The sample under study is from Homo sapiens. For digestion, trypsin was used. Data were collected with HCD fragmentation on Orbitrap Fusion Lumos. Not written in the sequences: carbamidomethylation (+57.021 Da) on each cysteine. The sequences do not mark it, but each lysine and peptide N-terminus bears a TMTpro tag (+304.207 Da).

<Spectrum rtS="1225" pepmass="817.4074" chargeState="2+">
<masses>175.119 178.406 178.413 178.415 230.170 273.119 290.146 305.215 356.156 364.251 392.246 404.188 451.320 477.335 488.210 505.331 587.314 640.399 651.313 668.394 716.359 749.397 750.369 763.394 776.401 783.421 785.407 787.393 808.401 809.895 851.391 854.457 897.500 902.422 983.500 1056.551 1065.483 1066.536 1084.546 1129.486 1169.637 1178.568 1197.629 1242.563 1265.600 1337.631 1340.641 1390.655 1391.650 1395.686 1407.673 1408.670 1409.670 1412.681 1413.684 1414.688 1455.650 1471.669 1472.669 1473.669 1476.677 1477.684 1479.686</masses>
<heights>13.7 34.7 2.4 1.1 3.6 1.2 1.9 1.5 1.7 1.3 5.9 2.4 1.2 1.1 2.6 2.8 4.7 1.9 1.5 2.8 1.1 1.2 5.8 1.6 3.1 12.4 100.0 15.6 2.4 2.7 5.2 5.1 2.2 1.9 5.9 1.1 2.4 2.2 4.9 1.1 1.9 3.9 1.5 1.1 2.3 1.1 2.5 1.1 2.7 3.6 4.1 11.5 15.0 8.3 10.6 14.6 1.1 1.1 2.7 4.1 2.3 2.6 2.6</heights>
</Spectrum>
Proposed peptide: SLYDAETLM(+15.99)DR - 99%
Mods: oxidation on M9; Theoretical neutral mass: 1632.7990 Da; Mass error: +0.8 ppm; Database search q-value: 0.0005; Source protein: Protein cereblon (CRBN, Q96SW2); Location: 246-256; Protein's organism: Homo sapiens; Observed mass: 1632.800 Da; Peptide ends: one end was not made by the enzyme; Residues whose order the peaks leave open: none
Interpreted peaks: 175.119 y1 | 273.119 y2-NH3 | 290.146 y2 | 305.215 tag ion | 364.251 a1 | 392.246 b1 | 477.335 a2 | 505.331 b2 | 587.314 y5-CH4SO | 640.399 a3 | 651.313 y5 | 668.394 b3 | 716.359 y6-CH4SO | 783.421 b4 | 785.407 precursor-CH4SO++ | 787.393 y7-CH4SO | 808.401 precursor-H2O++ | 851.391 y7 | 854.457 b5 | 902.422 y8-CH4SO | 983.500 b6 | 1056.551 a7 | 1065.483 y9-CH4SO | 1066.536 b7-H2O | 1084.546 b7 | 1129.486 y9 | 1169.637 a8 | 1178.568 y10-CH4SO | 1197.629 b8 | 1242.563 y10